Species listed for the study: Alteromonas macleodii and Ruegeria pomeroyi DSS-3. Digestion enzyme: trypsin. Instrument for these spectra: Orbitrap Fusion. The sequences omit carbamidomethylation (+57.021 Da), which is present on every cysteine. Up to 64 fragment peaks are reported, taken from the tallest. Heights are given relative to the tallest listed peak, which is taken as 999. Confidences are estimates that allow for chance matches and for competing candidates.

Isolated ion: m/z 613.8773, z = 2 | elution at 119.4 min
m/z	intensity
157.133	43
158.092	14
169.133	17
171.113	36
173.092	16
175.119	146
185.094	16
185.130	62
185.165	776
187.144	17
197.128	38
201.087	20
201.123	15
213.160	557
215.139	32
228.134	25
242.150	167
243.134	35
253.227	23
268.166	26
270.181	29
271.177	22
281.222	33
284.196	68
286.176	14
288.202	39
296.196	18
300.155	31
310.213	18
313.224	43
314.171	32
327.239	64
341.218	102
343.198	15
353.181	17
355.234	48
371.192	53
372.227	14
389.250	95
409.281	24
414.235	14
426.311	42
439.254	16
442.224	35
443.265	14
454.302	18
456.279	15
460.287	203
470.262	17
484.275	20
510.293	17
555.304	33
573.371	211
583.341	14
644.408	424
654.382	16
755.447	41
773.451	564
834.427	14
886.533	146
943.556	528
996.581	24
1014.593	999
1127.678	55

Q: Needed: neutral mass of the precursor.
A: 1225.740 Da, obtained as 2 × (m/z − 1.00728).

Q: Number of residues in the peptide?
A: Its length is 12 residues.

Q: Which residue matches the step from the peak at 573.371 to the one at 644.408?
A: With a residue mass of 71.037, alanine (A) matches the gap of 71.037.

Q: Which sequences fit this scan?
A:
1) VLAGLEALATLR - 0.99

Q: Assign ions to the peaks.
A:
1014.593  y10
185.165  a2
773.451  y7
213.160  b2
943.556  y9
644.408  y6
573.371  y5
460.287  y4
242.150  internal LAG
886.533  y8
175.119  y1
341.218  b4
389.250  y3
284.196  b3
185.130  internal LA
1127.678  y11
371.192  internal AGLE
355.234  internal LAGL
157.133  internal LA-CO
313.224  a4
755.447  y7-H2O
288.202  y2
197.128  internal TL-H2O
171.113  internal GL
243.134  internal LE
215.139  internal TL
314.171  internal LEA
300.155  internal GLE
268.166  internal LAT-H2O
996.581  y10-H2O
271.177  y2-NH3
201.087  internal EA
454.302  b5
187.144  internal TL-CO
173.092  internal AT
654.382  b7
158.092  y1-NH3
443.265  y4-NH3
583.341  b6
286.176  internal LAT
372.227  y3-NH3

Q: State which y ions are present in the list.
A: y1, y2, y3, y4, y5, y6, y7, y8, y9, y10 and y11.

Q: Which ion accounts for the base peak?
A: m/z 1014.593 is labelled y10, which refers to the last 10 residues (AGLEALATLR), charge 1+.